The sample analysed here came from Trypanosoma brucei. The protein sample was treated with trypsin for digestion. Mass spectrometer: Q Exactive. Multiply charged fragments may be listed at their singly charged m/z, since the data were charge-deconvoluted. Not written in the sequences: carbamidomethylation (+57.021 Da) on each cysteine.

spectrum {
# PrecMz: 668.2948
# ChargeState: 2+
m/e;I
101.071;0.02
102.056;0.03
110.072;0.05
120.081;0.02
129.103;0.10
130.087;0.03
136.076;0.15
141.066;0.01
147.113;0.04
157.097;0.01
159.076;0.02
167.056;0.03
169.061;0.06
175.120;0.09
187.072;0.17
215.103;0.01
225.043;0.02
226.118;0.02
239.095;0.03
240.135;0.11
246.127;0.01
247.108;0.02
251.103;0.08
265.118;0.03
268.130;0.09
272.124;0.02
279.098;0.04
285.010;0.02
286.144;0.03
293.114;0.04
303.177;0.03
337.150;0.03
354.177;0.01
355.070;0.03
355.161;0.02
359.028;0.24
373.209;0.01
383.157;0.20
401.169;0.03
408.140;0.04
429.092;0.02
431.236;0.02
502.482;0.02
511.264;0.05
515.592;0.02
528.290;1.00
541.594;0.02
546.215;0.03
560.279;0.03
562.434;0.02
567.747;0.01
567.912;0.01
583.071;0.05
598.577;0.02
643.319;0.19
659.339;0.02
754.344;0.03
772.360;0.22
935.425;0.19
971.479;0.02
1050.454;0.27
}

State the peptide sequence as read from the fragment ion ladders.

The precursor ion (m/z 668.2948, charge 2+) has a neutral mass of 1334.575 Da.

We read the y series from the C-terminus, starting from water plus a proton (19.018):
y1 175.120: +156.102 = R
y2 303.177: +128.057 = Q
y3 431.236: +128.059 = Q
y4 528.290: +97.054 = P
y5 643.319: +115.029 = D
y6 772.360: +129.041 = E
y7 935.425: +163.065 = Y
y8 1050.454: +115.029 = D
MH+ exceeds the last y ion by 285.13, corresponding to possibly E + R, or V + W

Series: b; read from: N-terminus; start: a proton (1.007):
b? 187.072: +186.065 = possibly W, or A + D, or E + G
b? 286.144: +99.072 = V
b? 401.169: +115.025 = D

Putting the steps together: <gap 186.065>VDYEDPQQR. This is not a full sequence.

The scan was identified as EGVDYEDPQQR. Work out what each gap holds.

EG weighs 186.064, for the gap of 186.065.
Total: 1334.574 Da calculated, 1334.575 Da from the precursor.

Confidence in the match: near certain
Annotated peaks: [(528.290, "y4"), (1050.454, "y8"), (772.360, "y6"), (383.157, "b4-H2O"), (643.319, "y5"), (935.425, "y7"), (187.072, "b2"), (136.076, "immonium Y"), (129.103, "internal-GV-CO"), (268.130, "b3-H2O"), (175.120, "y1"), (251.103, "internal-DY-CO"), (169.061, "b2-H2O"), (511.264, "y4-NH3"), (408.140, "internal-DYE"), (279.098, "internal-DY"), (293.114, "internal-YE"), (303.177, "y2"), (401.169, "b4"), (265.118, "internal-YE-CO"), (754.344, "y6-H2O"), (102.056, "a1"), (286.144, "b3"), (226.118, "internal-PQ"), (272.124, "internal-GVD"), (159.076, "a2"), (101.071, "immonium Q"), (431.236, "y3"), (157.097, "internal-GV"), (354.177, "internal-PQQ"), (215.103, "internal-VD")]